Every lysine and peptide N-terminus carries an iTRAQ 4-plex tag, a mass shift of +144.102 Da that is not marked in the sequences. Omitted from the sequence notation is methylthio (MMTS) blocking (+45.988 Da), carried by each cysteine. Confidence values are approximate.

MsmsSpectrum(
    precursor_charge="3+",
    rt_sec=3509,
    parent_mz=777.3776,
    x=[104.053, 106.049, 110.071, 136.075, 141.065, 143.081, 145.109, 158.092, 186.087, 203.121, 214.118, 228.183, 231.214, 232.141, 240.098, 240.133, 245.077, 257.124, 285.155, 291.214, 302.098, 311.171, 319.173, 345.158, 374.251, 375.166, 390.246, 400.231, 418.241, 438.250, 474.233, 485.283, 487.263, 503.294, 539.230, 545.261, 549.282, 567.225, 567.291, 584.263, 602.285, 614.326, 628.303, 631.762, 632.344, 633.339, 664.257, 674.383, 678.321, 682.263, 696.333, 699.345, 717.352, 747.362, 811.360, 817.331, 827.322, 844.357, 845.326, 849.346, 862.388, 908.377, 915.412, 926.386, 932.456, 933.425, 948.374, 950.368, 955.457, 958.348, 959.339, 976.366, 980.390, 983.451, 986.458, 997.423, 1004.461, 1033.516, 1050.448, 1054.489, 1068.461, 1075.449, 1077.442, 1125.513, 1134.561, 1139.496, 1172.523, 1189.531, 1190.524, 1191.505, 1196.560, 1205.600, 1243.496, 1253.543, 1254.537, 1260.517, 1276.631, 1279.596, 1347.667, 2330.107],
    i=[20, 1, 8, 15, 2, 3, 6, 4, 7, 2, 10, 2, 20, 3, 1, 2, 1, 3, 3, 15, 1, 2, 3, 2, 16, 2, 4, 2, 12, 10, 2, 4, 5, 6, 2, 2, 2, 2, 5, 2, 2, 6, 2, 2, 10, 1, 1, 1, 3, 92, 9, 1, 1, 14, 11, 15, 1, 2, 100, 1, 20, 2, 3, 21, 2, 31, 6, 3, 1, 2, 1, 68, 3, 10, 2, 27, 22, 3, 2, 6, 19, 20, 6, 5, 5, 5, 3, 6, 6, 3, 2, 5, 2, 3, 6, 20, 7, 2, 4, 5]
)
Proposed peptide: DDVATAEHAAATTEEEVASLR
Confidence: 90%
Other candidates: nothing close
Modifications: only the fixed ones; Error: -2.0 ppm; Order taken from the database: D1-D2, T5-A6, E7-H8, E16-R21
Peak assignments:
ion	m/z
b8	983.451
immonium H	110.071
y12	1276.631
cleaved tag	145.109
b9	1054.489
y10	1134.561
b10	1125.513
y11	1205.600
p	2330.107
y1-NH3	158.092
y13	1347.667
y9	1033.516
a1	232.141
b2	375.166
b11	1196.560
b5-H2O	628.303
b4	545.261
b3	474.233
y8	932.456
b12-H2O	1279.596
b6	717.352
b6-H2O	699.345
y6	674.383
a8	955.457
Likely also present: SSVCDYMVNAAADDEEM[+15.9949]K/3 at m/z 776.66, with y1 291.214, b2 319.173, b3 418.241, y2 438.250, y3 567.291, b5 682.263, y4 696.333, y5 811.360, b6 845.326, y6 926.386, b7 976.366, y7 997.423, y8 1068.461, y9 1139.496, y10 1253.543, b10 1260.517

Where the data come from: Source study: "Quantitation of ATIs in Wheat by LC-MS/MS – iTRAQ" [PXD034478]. Species in the dataset: Triticum aestivum and Triticum turgidum subsp. durum. Recorded for this sample: material: wholemeal flour (grain); extract: total extractable protein (50% 1-propanol, Tris-HCl, DTT), tryptic peptides; itraq mix: control cultivar (114, 116) and ATI-silenced line (115, 117). Proteins were cut into peptides with trypsin. Instrument used: Q Exactive HF.